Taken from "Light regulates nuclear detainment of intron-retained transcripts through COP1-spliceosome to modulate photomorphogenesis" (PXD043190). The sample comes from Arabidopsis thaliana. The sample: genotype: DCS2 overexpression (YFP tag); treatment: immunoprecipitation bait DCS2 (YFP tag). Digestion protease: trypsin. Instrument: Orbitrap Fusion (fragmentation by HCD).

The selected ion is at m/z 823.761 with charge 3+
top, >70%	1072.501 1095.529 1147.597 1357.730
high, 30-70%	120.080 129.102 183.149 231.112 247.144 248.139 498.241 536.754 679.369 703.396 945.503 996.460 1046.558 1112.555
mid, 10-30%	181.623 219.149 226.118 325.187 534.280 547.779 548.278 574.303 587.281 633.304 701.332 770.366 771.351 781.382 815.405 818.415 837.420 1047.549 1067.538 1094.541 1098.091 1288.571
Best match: QFFIDHPGAVPITTNQGEELKK
Match probability: 60%
Neutral mass: 2468.261 Da
Fragment matches:
1147.597 → y10
1095.529 → b10-NH3
1357.730 → y12
1112.555 → b10
996.460 → b9-NH3
679.369 → y12²⁺
498.241 → b9-H2O²⁺
248.139 → a2
129.102 → y1-H2O
945.503 → y8
703.396 → y6
120.080 → imm(F)
1046.558 → y9
548.278 → b10-H2O²⁺+i
771.351 → b6-NH3
325.187 → PGAV internal
547.779 → b10-H2O²⁺
633.304 → b5-H2O
1094.541 → b10-H2O
770.366 → b6-H2O
574.303 → y10²⁺
226.118 → PGA internal